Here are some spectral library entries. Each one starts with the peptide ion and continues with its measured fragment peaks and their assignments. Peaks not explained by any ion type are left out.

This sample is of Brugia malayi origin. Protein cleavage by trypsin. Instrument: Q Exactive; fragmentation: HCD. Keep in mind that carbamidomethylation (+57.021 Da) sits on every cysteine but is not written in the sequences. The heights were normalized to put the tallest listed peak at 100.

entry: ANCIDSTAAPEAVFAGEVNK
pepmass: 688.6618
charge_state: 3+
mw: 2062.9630
mz_array: [227.102, 298.139, 120.081, 764.391, 580.799, 546.286, 199.107, 617.323, 129.102, 261.155, 1160.591, 346.117, 133.043, 934.497, 186.087, 360.222, 863.460, 258.108, 904.379, 187.071, 244.128, 147.112, 219.112, 191.117, 397.207, 389.147, 102.055, 209.092, 130.086, 276.133, 405.175, 275.080, 886.370]
intensity_array: [100, 81, 77, 76, 54, 51, 50, 49, 41, 41, 34, 31, 26, 24, 23, 22, 22, 21, 20, 20, 19, 18, 17, 16, 15, 14, 14, 13, 12, 12, 11, 11, 10]
label: ["internal-PE", "internal-APE", "imm(F)", "y7", "y11^2", "y5", "internal-PE-CO", "y6", "y1-H2O", "y2", "y11", "b3", "imm(C(cam))", "y9", "b2", "y3", "y8", "internal-AGE", "b9", "internal-GE", "y2-NH3", "y1", "internal-FA", "internal-FA-CO", "internal-PEAV", "internal-CID", "imm(E)", "internal-PE-H2O", "y1-NH3", "internal-FAG", "internal-FAGE", "internal-NC", "b9-H2O"]
Estimated confidence: 0.99